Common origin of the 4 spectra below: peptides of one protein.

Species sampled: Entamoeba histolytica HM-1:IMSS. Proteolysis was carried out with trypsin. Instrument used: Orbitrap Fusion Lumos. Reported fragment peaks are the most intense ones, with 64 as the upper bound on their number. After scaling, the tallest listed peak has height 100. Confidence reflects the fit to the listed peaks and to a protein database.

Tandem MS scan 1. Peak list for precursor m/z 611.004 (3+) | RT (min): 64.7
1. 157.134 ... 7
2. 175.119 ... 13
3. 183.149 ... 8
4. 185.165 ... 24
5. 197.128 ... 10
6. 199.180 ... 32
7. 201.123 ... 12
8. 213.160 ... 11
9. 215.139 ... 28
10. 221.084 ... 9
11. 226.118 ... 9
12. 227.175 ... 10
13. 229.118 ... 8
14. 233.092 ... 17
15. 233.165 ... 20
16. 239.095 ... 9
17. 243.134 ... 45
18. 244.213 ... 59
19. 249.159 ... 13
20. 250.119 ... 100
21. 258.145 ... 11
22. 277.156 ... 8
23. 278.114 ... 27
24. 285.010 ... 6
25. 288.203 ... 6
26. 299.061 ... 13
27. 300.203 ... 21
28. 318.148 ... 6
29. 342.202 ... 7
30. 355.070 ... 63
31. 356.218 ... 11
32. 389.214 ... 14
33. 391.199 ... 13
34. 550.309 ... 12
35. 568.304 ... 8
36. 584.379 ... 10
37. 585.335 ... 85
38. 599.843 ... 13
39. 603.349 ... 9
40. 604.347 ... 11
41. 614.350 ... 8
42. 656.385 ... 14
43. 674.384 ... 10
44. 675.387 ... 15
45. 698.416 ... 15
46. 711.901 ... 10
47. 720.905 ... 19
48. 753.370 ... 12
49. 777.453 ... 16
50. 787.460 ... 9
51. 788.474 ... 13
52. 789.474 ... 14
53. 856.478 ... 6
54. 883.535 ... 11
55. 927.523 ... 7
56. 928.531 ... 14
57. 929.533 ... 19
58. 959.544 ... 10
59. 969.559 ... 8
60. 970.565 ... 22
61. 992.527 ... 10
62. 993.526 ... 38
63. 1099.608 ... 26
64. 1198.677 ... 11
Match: NYLELVESGKIPVNQK
P(correct): 0.99
Ions assigned:
1. 157.134 ... 7 = n/a
2. 175.119 ... 13 = n/a
3. 183.149 ... 8 = n/a
4. 185.165 ... 24 = n/a
5. 197.128 ... 10 = n/a
6. 199.180 ... 32 = n/a
7. 201.123 ... 12 = n/a
8. 213.160 ... 11 = n/a
9. 215.139 ... 28 = n/a
10. 221.084 ... 9 = n/a
11. 226.118 ... 9 = n/a
12. 227.175 ... 10 = n/a
13. 229.118 ... 8 = n/a
14. 233.092 ... 17 = n/a
15. 233.165 ... 20 = n/a
16. 239.095 ... 9 = n/a
17. 243.134 ... 45 = n/a
18. 244.213 ... 59 = n/a
19. 249.159 ... 13 = n/a
20. 250.119 ... 100 = a2+
21. 258.145 ... 11 = y2-NH3+
22. 277.156 ... 8 = n/a
23. 278.114 ... 27 = b2+
24. 285.010 ... 6 = n/a
25. 288.203 ... 6 = n/a
26. 299.061 ... 13 = n/a
27. 300.203 ... 21 = n/a
28. 318.148 ... 6 = n/a
29. 342.202 ... 7 = internal ELV
30. 355.070 ... 63 = n/a
31. 356.218 ... 11 = internal LEL
32. 389.214 ... 14 = y3+
33. 391.199 ... 13 = b3+
34. 550.309 ... 12 = y10++
35. 568.304 ... 8 = y5-NH3+
36. 584.379 ... 10 = n/a
37. 585.335 ... 85 = y5+
38. 599.843 ... 13 = y11++
39. 603.349 ... 9 = n/a
40. 604.347 ... 11 = n/a
41. 614.350 ... 8 = n/a
42. 656.385 ... 14 = y12++
43. 674.384 ... 10 = n/a
44. 675.387 ... 15 = n/a
45. 698.416 ... 15 = y6+
46. 711.901 ... 10 = y13-H2O++
47. 720.905 ... 19 = y13++
48. 753.370 ... 12 = n/a
49. 777.453 ... 16 = y14++
50. 787.460 ... 9 = n/a
51. 788.474 ... 13 = n/a
52. 789.474 ... 14 = n/a
53. 856.478 ... 6 = n/a
54. 883.535 ... 11 = y8+
55. 927.523 ... 7 = n/a
56. 928.531 ... 14 = n/a
57. 929.533 ... 19 = n/a
58. 959.544 ... 10 = n/a
59. 969.559 ... 8 = n/a
60. 970.565 ... 22 = y9+
61. 992.527 ... 10 = n/a
62. 993.526 ... 38 = n/a
63. 1099.608 ... 26 = y10+
64. 1198.677 ... 11 = y11+

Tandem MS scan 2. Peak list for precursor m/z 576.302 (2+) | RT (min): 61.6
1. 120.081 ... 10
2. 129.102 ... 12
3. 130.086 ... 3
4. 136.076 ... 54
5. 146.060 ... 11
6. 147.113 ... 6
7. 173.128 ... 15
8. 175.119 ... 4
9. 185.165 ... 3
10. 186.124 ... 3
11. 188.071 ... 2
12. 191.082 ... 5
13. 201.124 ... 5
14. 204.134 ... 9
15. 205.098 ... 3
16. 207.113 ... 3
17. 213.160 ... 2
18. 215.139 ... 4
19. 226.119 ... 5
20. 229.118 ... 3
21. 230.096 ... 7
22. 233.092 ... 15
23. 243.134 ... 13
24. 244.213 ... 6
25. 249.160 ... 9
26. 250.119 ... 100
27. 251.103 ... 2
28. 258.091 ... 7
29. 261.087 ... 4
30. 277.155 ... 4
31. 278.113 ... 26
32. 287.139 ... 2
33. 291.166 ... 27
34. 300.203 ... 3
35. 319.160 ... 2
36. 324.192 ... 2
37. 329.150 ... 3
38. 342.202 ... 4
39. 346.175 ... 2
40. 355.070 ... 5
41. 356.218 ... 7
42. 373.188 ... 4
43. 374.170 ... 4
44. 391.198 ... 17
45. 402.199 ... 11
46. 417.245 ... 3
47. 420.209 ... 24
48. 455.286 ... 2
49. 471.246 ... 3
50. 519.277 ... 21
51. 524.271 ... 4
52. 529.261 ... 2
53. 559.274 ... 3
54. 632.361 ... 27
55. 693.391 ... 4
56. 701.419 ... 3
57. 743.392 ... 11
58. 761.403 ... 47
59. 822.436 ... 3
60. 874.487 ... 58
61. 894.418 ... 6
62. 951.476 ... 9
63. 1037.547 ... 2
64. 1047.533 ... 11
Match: NYLELVESGK
P(correct): 0.99
Ions assigned:
1. 120.081 ... 10 = n/a
2. 129.102 ... 12 = y1-H2O+
3. 130.086 ... 3 = y1-NH3+
4. 136.076 ... 54 = imm. Y
5. 146.060 ... 11 = n/a
6. 147.113 ... 6 = y1+
7. 173.128 ... 15 = n/a
8. 175.119 ... 4 = n/a
9. 185.165 ... 3 = internal LV-CO
10. 186.124 ... 3 = y2-H2O+
11. 188.071 ... 2 = n/a
12. 191.082 ... 5 = n/a
13. 201.124 ... 5 = internal VE-CO
14. 204.134 ... 9 = y2+
15. 205.098 ... 3 = n/a
16. 207.113 ... 3 = n/a
17. 213.160 ... 2 = internal LV
18. 215.139 ... 4 = internal LE-CO
19. 226.119 ... 5 = n/a
20. 229.118 ... 3 = internal VE
21. 230.096 ... 7 = n/a
22. 233.092 ... 15 = n/a
23. 243.134 ... 13 = internal LE
24. 244.213 ... 6 = n/a
25. 249.160 ... 9 = internal YL-CO
26. 250.119 ... 100 = a2+
27. 251.103 ... 2 = n/a
28. 258.091 ... 7 = n/a
29. 261.087 ... 4 = b2-NH3+
30. 277.155 ... 4 = internal YL
31. 278.113 ... 26 = b2+
32. 287.139 ... 2 = n/a
33. 291.166 ... 27 = y3+
34. 300.203 ... 3 = n/a
35. 319.160 ... 2 = n/a
36. 324.192 ... 2 = internal ELV-H2O
37. 329.150 ... 3 = n/a
38. 342.202 ... 4 = internal ELV
39. 346.175 ... 2 = n/a
40. 355.070 ... 5 = n/a
41. 356.218 ... 7 = internal LEL
42. 373.188 ... 4 = b3-H2O+
43. 374.170 ... 4 = b3-NH3+
44. 391.198 ... 17 = b3+
45. 402.199 ... 11 = y4-H2O+
46. 417.245 ... 3 = n/a
47. 420.209 ... 24 = y4+
48. 455.286 ... 2 = internal LELV
49. 471.246 ... 3 = internal ELVE
50. 519.277 ... 21 = y5+
51. 524.271 ... 4 = n/a
52. 529.261 ... 2 = n/a
53. 559.274 ... 3 = n/a
54. 632.361 ... 27 = y6+
55. 693.391 ... 4 = n/a
56. 701.419 ... 3 = n/a
57. 743.392 ... 11 = y7-H2O+
58. 761.403 ... 47 = y7+
59. 822.436 ... 3 = n/a
60. 874.487 ... 58 = y8+
61. 894.418 ... 6 = n/a
62. 951.476 ... 9 = n/a
63. 1037.547 ... 2 = y9+
64. 1047.533 ... 11 = n/a

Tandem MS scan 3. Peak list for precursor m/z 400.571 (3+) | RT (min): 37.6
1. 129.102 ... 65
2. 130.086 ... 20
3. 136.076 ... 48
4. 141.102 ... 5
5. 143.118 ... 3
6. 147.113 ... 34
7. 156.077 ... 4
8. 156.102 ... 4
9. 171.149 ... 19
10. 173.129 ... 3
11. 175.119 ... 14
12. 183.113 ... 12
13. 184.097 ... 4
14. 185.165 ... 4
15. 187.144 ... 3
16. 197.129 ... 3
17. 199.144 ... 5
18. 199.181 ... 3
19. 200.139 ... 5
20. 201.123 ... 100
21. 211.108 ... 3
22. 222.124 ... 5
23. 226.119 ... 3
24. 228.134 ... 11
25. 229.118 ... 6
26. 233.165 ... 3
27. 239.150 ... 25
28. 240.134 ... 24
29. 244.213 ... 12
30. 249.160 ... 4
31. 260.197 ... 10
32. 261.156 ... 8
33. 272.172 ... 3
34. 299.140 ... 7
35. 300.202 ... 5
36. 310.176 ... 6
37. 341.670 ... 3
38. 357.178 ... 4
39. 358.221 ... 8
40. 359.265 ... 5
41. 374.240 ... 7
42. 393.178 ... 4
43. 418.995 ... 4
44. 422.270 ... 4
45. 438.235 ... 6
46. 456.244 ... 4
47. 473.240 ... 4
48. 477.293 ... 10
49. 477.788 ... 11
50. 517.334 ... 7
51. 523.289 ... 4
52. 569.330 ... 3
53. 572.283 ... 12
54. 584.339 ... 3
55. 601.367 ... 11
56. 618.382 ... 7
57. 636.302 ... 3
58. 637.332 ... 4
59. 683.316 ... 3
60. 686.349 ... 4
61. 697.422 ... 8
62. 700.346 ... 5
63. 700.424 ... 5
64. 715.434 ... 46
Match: DLQKPTGTVLK
P(correct): 0.99
Ions assigned:
1. 129.102 ... 65 = y1-H2O+
2. 130.086 ... 20 = y1-NH3+
3. 136.076 ... 48 = n/a
4. 141.102 ... 5 = n/a
5. 143.118 ... 3 = n/a
6. 147.113 ... 34 = y1+
7. 156.077 ... 4 = n/a
8. 156.102 ... 4 = n/a
9. 171.149 ... 19 = n/a
10. 173.129 ... 3 = n/a
11. 175.119 ... 14 = n/a
12. 183.113 ... 12 = n/a
13. 184.097 ... 4 = n/a
14. 185.165 ... 4 = n/a
15. 187.144 ... 3 = n/a
16. 197.129 ... 3 = n/a
17. 199.144 ... 5 = n/a
18. 199.181 ... 3 = n/a
19. 200.139 ... 5 = n/a
20. 201.123 ... 100 = a2+
21. 211.108 ... 3 = b2-H2O+
22. 222.124 ... 5 = n/a
23. 226.119 ... 3 = n/a
24. 228.134 ... 11 = n/a
25. 229.118 ... 6 = b2+
26. 233.165 ... 3 = n/a
27. 239.150 ... 25 = n/a
28. 240.134 ... 24 = n/a
29. 244.213 ... 12 = n/a
30. 249.160 ... 4 = n/a
31. 260.197 ... 10 = y2+
32. 261.156 ... 8 = n/a
33. 272.172 ... 3 = n/a
34. 299.140 ... 7 = n/a
35. 300.202 ... 5 = n/a
36. 310.176 ... 6 = n/a
37. 341.670 ... 3 = n/a
38. 357.178 ... 4 = b3+
39. 358.221 ... 8 = y7++
40. 359.265 ... 5 = y3+
41. 374.240 ... 7 = n/a
42. 393.178 ... 4 = n/a
43. 418.995 ... 4 = n/a
44. 422.270 ... 4 = y8++
45. 438.235 ... 6 = n/a
46. 456.244 ... 4 = internal PTGTV
47. 473.240 ... 4 = n/a
48. 477.293 ... 10 = y9-H2O++
49. 477.788 ... 11 = y9-NH3++
50. 517.334 ... 7 = y5+
51. 523.289 ... 4 = n/a
52. 569.330 ... 3 = internal PTGTVL
53. 572.283 ... 12 = n/a
54. 584.339 ... 3 = n/a
55. 601.367 ... 11 = n/a
56. 618.382 ... 7 = y6+
57. 636.302 ... 3 = n/a
58. 637.332 ... 4 = n/a
59. 683.316 ... 3 = n/a
60. 686.349 ... 4 = n/a
61. 697.422 ... 8 = y7-H2O+
62. 700.346 ... 5 = n/a
63. 700.424 ... 5 = n/a
64. 715.434 ... 46 = y7+

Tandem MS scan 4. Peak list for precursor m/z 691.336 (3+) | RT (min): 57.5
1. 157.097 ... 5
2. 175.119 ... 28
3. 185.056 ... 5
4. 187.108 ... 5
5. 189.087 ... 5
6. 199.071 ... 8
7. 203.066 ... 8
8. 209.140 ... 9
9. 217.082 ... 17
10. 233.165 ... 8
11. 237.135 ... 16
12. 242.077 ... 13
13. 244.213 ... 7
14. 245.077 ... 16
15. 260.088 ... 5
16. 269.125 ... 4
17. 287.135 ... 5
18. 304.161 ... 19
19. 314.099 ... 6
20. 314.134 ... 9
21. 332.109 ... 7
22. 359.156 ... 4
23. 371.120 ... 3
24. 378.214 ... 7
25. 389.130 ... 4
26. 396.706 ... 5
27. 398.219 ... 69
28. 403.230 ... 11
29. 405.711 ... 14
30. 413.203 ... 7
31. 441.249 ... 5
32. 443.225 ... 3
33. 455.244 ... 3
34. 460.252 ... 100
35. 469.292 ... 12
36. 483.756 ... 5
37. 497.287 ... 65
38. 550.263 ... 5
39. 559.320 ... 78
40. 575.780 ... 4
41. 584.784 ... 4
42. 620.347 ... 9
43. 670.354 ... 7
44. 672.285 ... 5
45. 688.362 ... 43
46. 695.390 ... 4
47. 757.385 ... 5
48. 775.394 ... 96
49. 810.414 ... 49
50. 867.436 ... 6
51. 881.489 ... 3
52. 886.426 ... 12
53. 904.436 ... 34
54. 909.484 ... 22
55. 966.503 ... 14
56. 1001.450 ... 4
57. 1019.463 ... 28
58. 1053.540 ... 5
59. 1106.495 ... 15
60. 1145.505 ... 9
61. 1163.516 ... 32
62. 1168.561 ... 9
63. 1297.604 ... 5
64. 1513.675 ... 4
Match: FIHVPTDVGSDESEVGVER
P(correct): 0.99
Ions assigned:
1. 157.097 ... 5 = internal VG
2. 175.119 ... 28 = y1+
3. 185.056 ... 5 = internal SD-H2O
4. 187.108 ... 5 = n/a
5. 189.087 ... 5 = internal TD-CO
6. 199.071 ... 8 = internal TD-H2O
7. 203.066 ... 8 = internal SD
8. 209.140 ... 9 = internal HV-CO
9. 217.082 ... 17 = internal TD
10. 233.165 ... 8 = a2+
11. 237.135 ... 16 = internal HV
12. 242.077 ... 13 = internal GSD-H2O
13. 244.213 ... 7 = n/a
14. 245.077 ... 16 = internal DE
15. 260.088 ... 5 = internal GSD
16. 269.125 ... 4 = n/a
17. 287.135 ... 5 = y2-NH3+
18. 304.161 ... 19 = y2+
19. 314.099 ... 6 = internal SDE-H2O
20. 314.134 ... 9 = internal PTD
21. 332.109 ... 7 = internal SDE
22. 359.156 ... 4 = internal DVGS
23. 371.120 ... 3 = n/a
24. 378.214 ... 7 = n/a
25. 389.130 ... 4 = internal GSDE
26. 396.706 ... 5 = b7-H2O++
27. 398.219 ... 69 = b3+
28. 403.230 ... 11 = y3+
29. 405.711 ... 14 = b7++
30. 413.203 ... 7 = internal VPTD
31. 441.249 ... 5 = n/a
32. 443.225 ... 3 = y4-NH3+
33. 455.244 ... 3 = b8++
34. 460.252 ... 100 = y4+
35. 469.292 ... 12 = a4+
36. 483.756 ... 5 = b9++
37. 497.287 ... 65 = b4+
38. 550.263 ... 5 = n/a
39. 559.320 ... 78 = y5+
40. 575.780 ... 4 = b11-H2O++
41. 584.784 ... 4 = b11++
42. 620.347 ... 9 = n/a
43. 670.354 ... 7 = y6-H2O+
44. 672.285 ... 5 = n/a
45. 688.362 ... 43 = y6+
46. 695.390 ... 4 = b6+
47. 757.385 ... 5 = y7-H2O+
48. 775.394 ... 96 = y7+
49. 810.414 ... 49 = b7+
50. 867.436 ... 6 = n/a
51. 881.489 ... 3 = a8+
52. 886.426 ... 12 = y8-H2O+
53. 904.436 ... 34 = y8+
54. 909.484 ... 22 = b8+
55. 966.503 ... 14 = b9+
56. 1001.450 ... 4 = y9-H2O+
57. 1019.463 ... 28 = y9+
58. 1053.540 ... 5 = b10+
59. 1106.495 ... 15 = y10+
60. 1145.505 ... 9 = y11-H2O+
61. 1163.516 ... 32 = y11+
62. 1168.561 ... 9 = b11+
63. 1297.604 ... 5 = b12+
64. 1513.675 ... 4 = b14+

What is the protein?
Proteasome regulatory subunit, putative (EHI_030170, C4M451).

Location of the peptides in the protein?
FIHVPTDVGSDESEVGVER (162-180), DLQKPTGTVLK (184-194), NYLELVESGK (216-225), NYLELVESGKIPVNQK (216-231).

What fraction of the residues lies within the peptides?
46 of 314 amino acid residues (15%).